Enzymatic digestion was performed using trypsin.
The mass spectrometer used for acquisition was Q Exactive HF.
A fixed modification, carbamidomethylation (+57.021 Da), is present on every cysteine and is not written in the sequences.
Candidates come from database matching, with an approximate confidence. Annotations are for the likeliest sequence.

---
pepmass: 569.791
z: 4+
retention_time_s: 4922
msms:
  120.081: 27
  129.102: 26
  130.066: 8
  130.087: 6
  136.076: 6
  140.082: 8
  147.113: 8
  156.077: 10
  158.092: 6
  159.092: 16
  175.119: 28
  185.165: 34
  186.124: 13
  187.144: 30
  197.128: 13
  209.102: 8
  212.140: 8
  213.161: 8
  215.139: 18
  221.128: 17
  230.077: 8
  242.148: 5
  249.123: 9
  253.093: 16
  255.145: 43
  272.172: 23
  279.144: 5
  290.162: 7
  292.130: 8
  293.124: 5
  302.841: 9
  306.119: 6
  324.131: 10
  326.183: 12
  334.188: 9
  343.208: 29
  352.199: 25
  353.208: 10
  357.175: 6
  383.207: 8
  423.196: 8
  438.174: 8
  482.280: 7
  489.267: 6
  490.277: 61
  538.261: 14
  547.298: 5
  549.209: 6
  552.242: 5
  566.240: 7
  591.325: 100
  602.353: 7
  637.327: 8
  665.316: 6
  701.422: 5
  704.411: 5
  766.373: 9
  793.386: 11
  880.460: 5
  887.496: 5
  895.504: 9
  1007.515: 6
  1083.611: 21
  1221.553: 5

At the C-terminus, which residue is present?
Arginine (R)

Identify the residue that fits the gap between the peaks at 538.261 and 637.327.
Gap 99.066: valine (V), residue mass 99.068.

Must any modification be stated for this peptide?
Yes: deamidation on N4.

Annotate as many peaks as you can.
mz,ion
175.12,y_1 +R
272.17,y_2 +P
343.21,y_3 +A
490.28,y_4 +F
591.33,y_5 +T
704.41,y_6 +L
215.14,b_2 +TI
352.20,b_3 +H
538.26,b_5 +N(+0.98)A
637.33,b_6 +V
766.37,b_7 +E
1007.52,b_9 +IQ
158.09,y_1-NH3
255.15,y_2-NH3
326.18,y_3-NH3
197.13,b_2-H2O
334.19,b_3-H2O
187.14,a_2
209.10,int(HA)
221.13,int(TF-CO)
230.08,int(DN)
242.15,int(IQ)
249.12,int(TF)
253.09,int(HN(+0.98))
324.13,int(HN(+0.98)A)
423.20,int(HN(+0.98)AV)
438.17,int(HADN)
120.08,imm. F

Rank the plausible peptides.
TIHN(+0.98)AVEIQHADNQLTFAPR [95%]

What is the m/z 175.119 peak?
The annotation at m/z 175.119 is y_1, which stands for the last residue (R), charge 1+.